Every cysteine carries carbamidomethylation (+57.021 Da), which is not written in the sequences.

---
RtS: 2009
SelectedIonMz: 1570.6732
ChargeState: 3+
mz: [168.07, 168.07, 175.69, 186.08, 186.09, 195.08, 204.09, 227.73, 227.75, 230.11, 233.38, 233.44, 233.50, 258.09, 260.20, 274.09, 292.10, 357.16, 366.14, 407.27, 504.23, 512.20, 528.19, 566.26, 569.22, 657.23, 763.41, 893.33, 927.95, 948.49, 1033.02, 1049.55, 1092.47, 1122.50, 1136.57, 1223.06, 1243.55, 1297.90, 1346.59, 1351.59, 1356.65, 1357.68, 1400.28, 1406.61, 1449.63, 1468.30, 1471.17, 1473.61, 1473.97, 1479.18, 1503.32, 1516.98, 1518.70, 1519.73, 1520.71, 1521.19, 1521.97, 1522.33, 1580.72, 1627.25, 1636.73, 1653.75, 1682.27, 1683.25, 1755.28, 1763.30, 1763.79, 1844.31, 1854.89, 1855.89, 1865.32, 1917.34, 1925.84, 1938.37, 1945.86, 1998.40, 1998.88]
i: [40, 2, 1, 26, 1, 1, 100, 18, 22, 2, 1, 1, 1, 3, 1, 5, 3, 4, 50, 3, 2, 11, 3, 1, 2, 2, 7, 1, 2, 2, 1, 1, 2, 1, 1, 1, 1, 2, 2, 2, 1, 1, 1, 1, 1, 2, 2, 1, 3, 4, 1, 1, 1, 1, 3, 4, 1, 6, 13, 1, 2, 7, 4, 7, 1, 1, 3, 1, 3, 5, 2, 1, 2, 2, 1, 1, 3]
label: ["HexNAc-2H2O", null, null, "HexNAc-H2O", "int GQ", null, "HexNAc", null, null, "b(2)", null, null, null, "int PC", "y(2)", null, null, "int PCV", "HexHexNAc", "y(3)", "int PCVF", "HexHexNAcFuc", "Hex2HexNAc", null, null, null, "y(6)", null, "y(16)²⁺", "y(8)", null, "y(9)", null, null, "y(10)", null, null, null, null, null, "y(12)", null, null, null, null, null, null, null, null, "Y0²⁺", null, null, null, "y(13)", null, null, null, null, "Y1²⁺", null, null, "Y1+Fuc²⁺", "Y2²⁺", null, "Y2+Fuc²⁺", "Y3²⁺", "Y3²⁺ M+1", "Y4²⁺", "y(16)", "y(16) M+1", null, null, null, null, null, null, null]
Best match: TQLGNCSGIGDPTHYGYSTGQPCVFIK with an N-glycan of about 1753 Da, composition not settled (0.90)
Precursor neutral mass: 4708.998 Da

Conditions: Digestion: trypsin. The data were collected using HCD fragmentation.